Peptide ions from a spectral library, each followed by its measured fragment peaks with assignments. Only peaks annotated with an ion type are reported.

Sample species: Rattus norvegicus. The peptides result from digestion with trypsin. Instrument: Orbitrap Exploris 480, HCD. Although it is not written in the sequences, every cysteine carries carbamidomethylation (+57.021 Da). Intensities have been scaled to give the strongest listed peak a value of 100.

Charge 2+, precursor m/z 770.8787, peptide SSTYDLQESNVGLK
136.076: 22 [immonium Y]
258.108: 36 [b3-H2O]
317.218: 42 [y3]
362.134: 18 [TYD-H2O internal]
380.146: 41 [TYD internal]
416.288: 20 [y4]
421.176: 15 [b4-H2O]
530.331: 28 [y5]
554.211: 16 [b5]
617.360: 50 [y6]
746.407: 71 [y7]
857.442: 25 [y8-NH3]
874.459: 88 [y8]
987.545: 73 [y9]
1102.571: 100 [y10]
1265.636: 27 [y11]
Confidence in the match: 99%